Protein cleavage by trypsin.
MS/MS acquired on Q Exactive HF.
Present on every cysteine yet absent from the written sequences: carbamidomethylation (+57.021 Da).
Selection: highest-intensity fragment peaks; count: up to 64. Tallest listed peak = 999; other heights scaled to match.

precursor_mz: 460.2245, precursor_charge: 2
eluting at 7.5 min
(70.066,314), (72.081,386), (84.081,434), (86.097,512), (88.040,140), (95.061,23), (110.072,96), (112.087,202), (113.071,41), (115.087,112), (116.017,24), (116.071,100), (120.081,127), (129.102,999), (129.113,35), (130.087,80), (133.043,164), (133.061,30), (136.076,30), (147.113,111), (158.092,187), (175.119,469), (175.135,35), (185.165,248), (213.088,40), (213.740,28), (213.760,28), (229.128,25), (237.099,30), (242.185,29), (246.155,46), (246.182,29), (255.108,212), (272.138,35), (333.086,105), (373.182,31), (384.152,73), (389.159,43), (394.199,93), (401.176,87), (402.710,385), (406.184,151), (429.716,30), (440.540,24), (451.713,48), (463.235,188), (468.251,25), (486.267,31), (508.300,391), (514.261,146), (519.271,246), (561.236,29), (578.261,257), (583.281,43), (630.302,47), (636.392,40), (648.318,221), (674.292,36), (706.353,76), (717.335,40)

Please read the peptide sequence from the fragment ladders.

Precursor m/z 460.2245 at 2+ works out to 918.434 Da neutral mass.

Here is the y series, read from the C-terminus and starting from water plus a proton (19.018):
y1 175.119: +156.101 = R
y2 246.155: +71.036 = A
y3 406.184: +160.029 = C(+57.02)
y4 519.271: +113.087 = L/I
y5 648.318: +129.047 = E
The last y ion falls 271.12 short of MH+, which corresponds to a gap that may be D + R (this step gives no order)

b series | from N-terminus | start H+ (1.007):
b2 272.138: +271.131 = a gap that may be D + R (this step gives no order)
b3 401.176: +129.038 = E
b4 514.261: +113.085 = L/I
b5 674.292: +160.031 = C(+57.02)
Between the last b ion and the whole peptide (MH+ - H2O): 227.14 = a gap that may be A + R, or L/I + N, or Q + V (this step gives no order)

So far the sequence reads <gap 271.131>ELCAR, with masses in place of the unread parts. I and L are not distinguished.

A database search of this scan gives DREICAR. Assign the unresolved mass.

271.131 = DR (calculated 271.128)
Peptide mass: 918.434 Da (calculated).

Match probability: 99%
Ions assigned: {"Imm-L/I": 86.097, "a1": 88.040, "Imm-R-NH3": 112.087, "Imm-R": 129.113, "Imm-C(cam)": 133.043, "y1-NH3": 158.092, "y1": 175.119, "y2-NH3": 229.128, "y2": 246.155, "b2-NH3": 255.108, "b2": 272.138, "a3": 373.182, "b3-NH3": 384.152, "y3-NH3": 389.159, "y6-NH3²⁺": 394.199, "b3": 401.176, "y6²⁺": 402.710, "y3": 406.184, "p-NH3²⁺": 451.713, "a4": 486.267, "b4": 514.261, "y4": 519.271, "y5-H2O": 630.302, "y5": 648.318, "b5": 674.292}